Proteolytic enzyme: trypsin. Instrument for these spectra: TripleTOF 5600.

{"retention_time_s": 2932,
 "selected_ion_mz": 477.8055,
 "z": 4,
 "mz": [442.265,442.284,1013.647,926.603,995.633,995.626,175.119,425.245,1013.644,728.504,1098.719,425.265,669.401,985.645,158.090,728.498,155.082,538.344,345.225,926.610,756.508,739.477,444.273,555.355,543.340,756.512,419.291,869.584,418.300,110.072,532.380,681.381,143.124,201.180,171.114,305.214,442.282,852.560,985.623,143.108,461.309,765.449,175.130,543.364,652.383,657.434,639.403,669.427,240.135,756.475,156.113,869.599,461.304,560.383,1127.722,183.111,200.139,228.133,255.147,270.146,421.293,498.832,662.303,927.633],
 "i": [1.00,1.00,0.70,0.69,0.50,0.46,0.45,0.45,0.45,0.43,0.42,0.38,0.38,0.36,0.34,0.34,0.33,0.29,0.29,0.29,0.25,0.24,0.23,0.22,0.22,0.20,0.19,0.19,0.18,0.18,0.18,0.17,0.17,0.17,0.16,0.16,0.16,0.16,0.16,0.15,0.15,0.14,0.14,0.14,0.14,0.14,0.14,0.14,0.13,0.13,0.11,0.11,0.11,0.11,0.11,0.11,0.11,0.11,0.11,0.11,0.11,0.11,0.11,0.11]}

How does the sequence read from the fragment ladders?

Precursor (4+) at m/z 477.8055: neutral mass 1907.193 Da.

y series, C-terminal residue first, counted from water plus a proton (19.018):
y1 175.119: +156.101 = R
y3 345.225: +170.106 = a gap that could be A + V, or G + L/I
y4 442.282: +97.057 = P
y5 555.355: +113.073 = L/I
y6 669.401: +114.046 = N
From the final y ion to the whole peptide (MH+): 1238.80 = a gap that this step does not resolve

b ions in order from the N-terminus, measured from a proton (1.007):
b1 461.309: +460.302 = R with the terminal +304.21
b2 560.383: +99.074 = V
b3 657.434: +97.051 = P
b4 756.508: +99.074 = V
b5 869.584: +113.076 = L/I
b6 926.610: +57.026 = G
b7 1013.644: +87.034 = S

Between the cleavages of b 1013.644 and y 669.401, by the precursor mass: 226.16 = possibly L/I + L/I

Result: (+304.21)-RVPVLGS[gap 226.16]NLP[gap 170.106]R, incomplete where a mass is shown. L = Leu or Ile.

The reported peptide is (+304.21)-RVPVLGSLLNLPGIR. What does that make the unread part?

The gap of 226.16 is LL, calculated 226.168.
The gap of 170.106 is GI, calculated 170.106.
Peptide mass: 1907.199 Da (calculated).

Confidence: very high, 99%
Labelled peaks:
* 158.090 = y1-17
* 175.119 = y1
* 305.214 = tag ion
* 345.225 = y3
* 425.245 = y4-17
* 442.282 = y4
* 461.309 = b1
* 532.380 = a2
* 538.344 = y5-17
* 543.364 = b2-17
* 555.355 = y5
* 560.383 = b2
* 652.383 = y6-17
* 657.434 = b3
* 669.401 = y6
* 728.504 = a4
* 739.477 = b4-17
* 756.508 = b4
* 765.449 = y7-17
* 852.560 = b5-17
* 869.584 = b5
* 926.610 = b6
* 985.645 = a7
* 995.633 = b7-18
* 1013.644 = b7